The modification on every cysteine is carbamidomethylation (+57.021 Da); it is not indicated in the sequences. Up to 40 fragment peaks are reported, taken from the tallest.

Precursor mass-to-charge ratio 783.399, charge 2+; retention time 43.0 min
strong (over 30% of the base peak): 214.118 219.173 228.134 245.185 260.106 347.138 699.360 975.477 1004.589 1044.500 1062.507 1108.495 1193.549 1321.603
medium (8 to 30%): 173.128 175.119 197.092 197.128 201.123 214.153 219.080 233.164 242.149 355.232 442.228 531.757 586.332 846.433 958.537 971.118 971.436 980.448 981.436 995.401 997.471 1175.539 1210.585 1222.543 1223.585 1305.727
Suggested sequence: VNLDKEFESMQLL
Confidence in the match: almost certain
Lower-ranked matches: -
Monoisotopic mass: 1564.7807 Da
Intensity explained: 62%
Cleavages seen: 8 of 12
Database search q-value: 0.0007
Precursor neutral mass: 1564.783 Da
Order taken from the database: V1-N2, L3-D4, K5-E6
Interpreted peaks:
  197.09 b2-NH3
  214.12 b2
  214.15 int. QL-CO
  219.08 int. SM
  228.13 int. NL
  242.15 int. QL
  245.19 y2
  260.11 int. MQ
  347.14 int. SMQ
  355.23 y3-H2O
  442.23 b4
  531.76 b9^2+
  699.36 b6
  846.43 b7
  975.48 b8
  1044.50 b9-H2O
  1062.51 b9
  1175.54 b10-H2O
  1193.55 b10
  1321.60 b11

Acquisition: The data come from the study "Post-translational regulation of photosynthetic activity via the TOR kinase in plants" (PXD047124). Species sampled: Nicotiana benthamiana. Recorded for this sample: material: leaf; treatment: vehicle (DMSO). Cleavage enzyme: trypsin. Instrument: Q Exactive (fragmentation by HCD).